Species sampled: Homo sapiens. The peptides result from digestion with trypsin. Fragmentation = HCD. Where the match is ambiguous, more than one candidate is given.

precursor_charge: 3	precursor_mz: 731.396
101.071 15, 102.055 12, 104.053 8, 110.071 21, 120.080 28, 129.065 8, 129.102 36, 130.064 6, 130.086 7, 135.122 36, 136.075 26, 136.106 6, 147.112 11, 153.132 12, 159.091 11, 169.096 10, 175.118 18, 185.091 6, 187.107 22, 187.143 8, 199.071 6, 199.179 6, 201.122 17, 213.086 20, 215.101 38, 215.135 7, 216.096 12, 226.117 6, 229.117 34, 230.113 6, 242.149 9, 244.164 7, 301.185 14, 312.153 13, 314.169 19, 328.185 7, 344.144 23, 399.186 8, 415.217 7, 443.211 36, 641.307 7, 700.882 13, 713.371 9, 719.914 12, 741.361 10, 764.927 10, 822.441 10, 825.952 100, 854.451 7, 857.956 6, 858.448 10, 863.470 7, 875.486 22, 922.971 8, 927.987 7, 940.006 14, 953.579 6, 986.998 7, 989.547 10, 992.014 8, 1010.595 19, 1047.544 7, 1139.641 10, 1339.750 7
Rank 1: VDVEVPDVSLEGPEGKLKGPK (firm, 99%)
PTMs: none | Chemical formula: C97H162N24O33 | Calculated monoisotopic mass: 2191.1736 Da | Share of listed intensity explained: 50% | Bond coverage: 12 of 20 | From protein: Neuroblast differentiation-associated protein AHNAK (AHNAK, Q09666) | Protein's organism: Homo sapiens | Precursor neutral mass: 2191.166 Da
Matched peaks: 102.055 Imm-E; 129.102 y1-H2O; 130.086 y1-NH3; 147.112 y1; 187.107 a2; 215.101 b2; 244.164 y2; 301.185 y3; 312.153 internal-VPD; 314.169 b3; 328.185 internal-VEV; 344.144 internal-DVE; 399.186 internal-PDVS; 415.217 a4; 443.211 b4; 641.307 internal-PDVSLE; 719.914 y14²⁺; 825.952 y16²⁺; 875.486 y17²⁺; 940.006 y18²⁺; 953.579 y9; 989.547 y19²⁺; 1010.595 y10; 1139.641 y11; 1339.750 y13